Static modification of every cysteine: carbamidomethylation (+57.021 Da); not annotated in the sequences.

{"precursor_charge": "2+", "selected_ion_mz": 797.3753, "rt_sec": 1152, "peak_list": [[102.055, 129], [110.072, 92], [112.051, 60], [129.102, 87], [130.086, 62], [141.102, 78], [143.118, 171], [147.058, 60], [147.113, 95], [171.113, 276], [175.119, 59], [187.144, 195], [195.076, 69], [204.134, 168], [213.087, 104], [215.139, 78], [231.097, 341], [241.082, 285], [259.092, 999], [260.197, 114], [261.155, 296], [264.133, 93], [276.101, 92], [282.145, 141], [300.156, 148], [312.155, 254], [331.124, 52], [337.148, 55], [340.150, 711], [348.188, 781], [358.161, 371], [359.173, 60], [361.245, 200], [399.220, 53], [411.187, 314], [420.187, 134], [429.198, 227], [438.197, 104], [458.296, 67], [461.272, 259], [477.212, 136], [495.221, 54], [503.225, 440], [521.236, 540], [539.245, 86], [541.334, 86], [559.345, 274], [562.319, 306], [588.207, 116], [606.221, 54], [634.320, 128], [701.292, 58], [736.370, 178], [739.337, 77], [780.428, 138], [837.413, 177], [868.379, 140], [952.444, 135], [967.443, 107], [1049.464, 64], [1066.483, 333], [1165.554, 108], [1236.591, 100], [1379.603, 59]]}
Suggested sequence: TISTSHVEYESANR
Assignment confidence: 0.60
Neutral mass: 1592.736 Da
Ion assignments: imm(E) at 102.055, imm(H) at 110.072, y1 at 175.119, a2 at 187.144, b2 at 215.139, y6 at 739.337, b8-H2O at 837.413, y7 at 868.379, y8 at 967.443, y12 at 1379.603

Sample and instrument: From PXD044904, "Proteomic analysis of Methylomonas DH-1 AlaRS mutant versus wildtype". Taxonomy: Methylomonas sp. The study asks why a single-point mutation (L219M) in alanyl-tRNA synthetase raises lactate tolerance in the methanotroph Methylomonas sp. DH-1. Whole-cell proteomes of strains carrying wild-type AlaRS or AlaRS L219M were compared under normal growth and lactate stress. Sample conditions: strain: DH-1; material: cells; medium: nitrate mineral salts medium with 20% methane. The protein sample was treated with trypsin for digestion. Mass spectrometer: Q Exactive Plus. Fragmentation method: HCD.